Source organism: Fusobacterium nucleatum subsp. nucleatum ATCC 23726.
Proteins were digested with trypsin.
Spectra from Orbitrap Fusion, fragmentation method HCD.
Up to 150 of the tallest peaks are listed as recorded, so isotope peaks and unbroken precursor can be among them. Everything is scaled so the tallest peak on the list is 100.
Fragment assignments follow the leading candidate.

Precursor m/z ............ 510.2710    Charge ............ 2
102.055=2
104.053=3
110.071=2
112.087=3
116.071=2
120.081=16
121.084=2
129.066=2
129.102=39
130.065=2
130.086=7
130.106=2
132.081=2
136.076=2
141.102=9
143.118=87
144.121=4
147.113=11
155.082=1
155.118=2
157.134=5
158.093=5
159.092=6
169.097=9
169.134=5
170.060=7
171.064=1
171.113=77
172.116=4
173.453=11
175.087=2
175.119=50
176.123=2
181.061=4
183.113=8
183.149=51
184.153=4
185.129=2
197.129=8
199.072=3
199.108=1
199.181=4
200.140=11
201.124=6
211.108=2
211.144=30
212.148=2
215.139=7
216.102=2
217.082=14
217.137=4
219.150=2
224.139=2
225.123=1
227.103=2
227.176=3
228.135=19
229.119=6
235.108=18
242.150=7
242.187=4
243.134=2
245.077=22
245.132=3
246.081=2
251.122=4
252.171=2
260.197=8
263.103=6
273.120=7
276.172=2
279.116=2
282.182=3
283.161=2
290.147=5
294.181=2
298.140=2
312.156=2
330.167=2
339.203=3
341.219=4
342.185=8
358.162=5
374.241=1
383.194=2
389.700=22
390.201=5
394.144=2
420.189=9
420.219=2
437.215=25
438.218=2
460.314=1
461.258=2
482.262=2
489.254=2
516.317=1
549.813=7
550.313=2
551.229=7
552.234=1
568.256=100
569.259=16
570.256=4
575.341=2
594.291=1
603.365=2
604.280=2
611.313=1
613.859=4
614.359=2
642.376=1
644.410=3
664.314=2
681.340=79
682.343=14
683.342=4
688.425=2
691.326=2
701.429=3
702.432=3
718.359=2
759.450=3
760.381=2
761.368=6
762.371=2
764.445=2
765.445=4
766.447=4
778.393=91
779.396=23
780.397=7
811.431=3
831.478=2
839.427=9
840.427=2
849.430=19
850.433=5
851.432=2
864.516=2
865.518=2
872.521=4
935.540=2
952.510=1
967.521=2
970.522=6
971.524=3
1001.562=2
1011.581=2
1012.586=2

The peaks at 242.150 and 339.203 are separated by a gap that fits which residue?
The residue matching the gap of 97.053 is proline (P), residue mass 97.053.

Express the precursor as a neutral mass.
From (m/z − 1.00728) × 2 we get 1018.527 Da.

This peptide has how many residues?
The peptide is 9 residues long.

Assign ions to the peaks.
104.053,immonium M
112.087,immonium R-NH3
120.081,immonium F
121.084,immonium F isotope
141.102,int(AP-CO)
143.118,a2
144.121,a2 isotope
157.134,int(LA-CO)
158.093,y1-NH3
169.097,int(AP)
171.113,b2
172.116,b2 isotope
175.119,y1
176.123,y1 isotope
183.149,int(PL-CO)
184.153,int(PL-CO) isotope
185.129,int(LA)
211.144,int(PL)
212.148,int(PL) isotope
217.137,int(LM-CO)
224.139,b3-H2O
235.108,int(FD-CO)
242.150,b3
245.132,int(LM)
251.122,int(MF-CO)
263.103,int(FD)
273.120,y2-NH3
279.116,int(MF)
282.182,int(LAP)
290.147,y2
339.203,b4
342.185,int(PLM)
389.700,y6++
390.201,y6++ isotope
394.144,int(MFD)
420.189,y3-NH3
437.215,y3
438.218,y3 isotope
489.254,int(PLMF)
551.229,y4-NH3
552.234,y4-NH3 isotope
568.256,y4
569.259,y4 isotope
570.256,y4 2nd isotope
604.280,int(PLMFD)
664.314,y5-NH3
681.340,y5
682.343,y5 isotope
683.342,y5 2nd isotope
760.381,y6-H2O
761.368,y6-NH3
762.371,y6-NH3 isotope
778.393,y6
779.396,y6 isotope
780.397,y6 2nd isotope
849.430,y7
850.433,y7 isotope
851.432,y7 2nd isotope

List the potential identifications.
GLAPLMFDR (almost certain, 99%)

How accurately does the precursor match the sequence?
With a calculated m/z of 510.2708, the error comes to +0.5 ppm.